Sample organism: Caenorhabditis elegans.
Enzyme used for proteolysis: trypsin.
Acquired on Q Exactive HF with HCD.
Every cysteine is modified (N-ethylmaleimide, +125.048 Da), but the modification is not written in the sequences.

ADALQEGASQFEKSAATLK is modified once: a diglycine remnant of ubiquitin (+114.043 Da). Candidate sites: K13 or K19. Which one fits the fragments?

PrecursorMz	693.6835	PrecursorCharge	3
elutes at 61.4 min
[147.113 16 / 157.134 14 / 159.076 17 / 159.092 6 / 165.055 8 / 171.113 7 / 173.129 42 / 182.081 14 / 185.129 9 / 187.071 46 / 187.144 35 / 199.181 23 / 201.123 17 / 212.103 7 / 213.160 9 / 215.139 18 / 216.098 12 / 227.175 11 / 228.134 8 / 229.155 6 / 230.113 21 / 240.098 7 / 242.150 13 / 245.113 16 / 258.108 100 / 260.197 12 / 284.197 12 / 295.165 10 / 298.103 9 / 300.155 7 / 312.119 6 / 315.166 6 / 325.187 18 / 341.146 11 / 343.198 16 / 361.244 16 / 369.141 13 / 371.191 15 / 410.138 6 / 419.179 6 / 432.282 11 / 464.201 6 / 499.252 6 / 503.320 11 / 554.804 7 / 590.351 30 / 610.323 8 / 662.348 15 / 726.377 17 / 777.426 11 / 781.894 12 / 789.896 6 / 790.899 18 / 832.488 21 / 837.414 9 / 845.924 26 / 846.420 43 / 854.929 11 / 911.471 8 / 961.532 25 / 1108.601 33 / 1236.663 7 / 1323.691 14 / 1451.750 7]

Fits K13, not K19: y1+ at 147.113, y3+ at 361.244 and y6+ at 590.351. The modification is placed on K13, which gives ADALQEGASQFEK[GG]SAATLK.

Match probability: 99%
Annotation: 147.11: y1+; 157.13: internal AL-CO; 159.08: a2+; 185.13: internal AL; 187.07: b2+; 187.14: internal TL-CO; 215.14: internal TL; 216.10: internal SQ; 230.11: a3+; 240.10: b3-H2O+; 242.15: internal LQ; 258.11: b3+; 260.20: y2+; 300.16: internal DAL; 343.20: a4+; 361.24: y3+; 371.19: b4+; 432.28: y4+; 499.25: b5+; 503.32: y5+; 554.80: y9++; 590.35: y6+; 610.32: y10-NH3++; 662.35: y11++; 726.38: y13++; 781.89: y14-H2O++; 790.90: y14++; 832.49: y7+; 845.92: y15-H2O++; 846.42: y15-NH3++; 854.93: y15++; 911.47: y16++; 961.53: y8+; 1108.60: y9+; 1236.66: y10+; 1323.69: y11+; 1451.75: y13+